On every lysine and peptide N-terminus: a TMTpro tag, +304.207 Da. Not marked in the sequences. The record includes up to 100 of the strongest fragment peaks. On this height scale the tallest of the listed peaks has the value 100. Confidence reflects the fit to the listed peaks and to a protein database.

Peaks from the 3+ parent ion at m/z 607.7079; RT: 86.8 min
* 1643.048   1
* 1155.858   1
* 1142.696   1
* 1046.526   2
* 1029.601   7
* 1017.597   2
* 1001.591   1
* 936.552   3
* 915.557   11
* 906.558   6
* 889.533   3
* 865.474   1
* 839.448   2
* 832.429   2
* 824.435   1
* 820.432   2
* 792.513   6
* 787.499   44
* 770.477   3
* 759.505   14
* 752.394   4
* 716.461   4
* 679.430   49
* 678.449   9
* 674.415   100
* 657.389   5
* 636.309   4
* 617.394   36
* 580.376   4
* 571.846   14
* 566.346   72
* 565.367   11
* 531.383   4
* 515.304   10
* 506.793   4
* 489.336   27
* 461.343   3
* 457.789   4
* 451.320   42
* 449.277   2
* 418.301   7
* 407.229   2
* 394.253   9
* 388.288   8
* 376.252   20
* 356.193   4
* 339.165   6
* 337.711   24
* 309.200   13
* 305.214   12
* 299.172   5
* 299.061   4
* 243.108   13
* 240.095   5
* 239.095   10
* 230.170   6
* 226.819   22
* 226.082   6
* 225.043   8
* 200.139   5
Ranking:
1) ALQGLQNLLDK	99%
Modified residues: only the fixed ones
Bonds covered: 10 of 10
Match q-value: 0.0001
Protein: Aspartokinase (B9G79_15730, A0A1Z3NBR4)
Protein positions: 276-286
Organism: Bdellovibrio bacteriovorus
Observed mass: 1820.102 Da
Explained peaks:
QN internal	243.11
LQG internal	299.17
tag ion	305.21
LQN internal	356.19
b1+	376.25
y1+	451.32
a2+	461.34
b2+	489.34
y2+	566.35
b3+	617.39
b4-NH3+	657.39
b4+	674.42
y3+	679.43
a5+	759.51
b5-NH3+	770.48
b5+	787.50
y4+	792.51
y5-NH3+	889.53
y5+	906.56
b6+	915.56
y6-NH3+	1017.60
b7+	1029.60

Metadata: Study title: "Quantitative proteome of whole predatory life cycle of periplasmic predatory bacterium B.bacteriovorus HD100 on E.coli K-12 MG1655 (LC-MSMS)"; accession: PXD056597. Sample origin: Bdellovibrio bacteriovorus HD100. The peptides result from digestion with trypsin. Spectra were acquired on Orbitrap Fusion Lumos.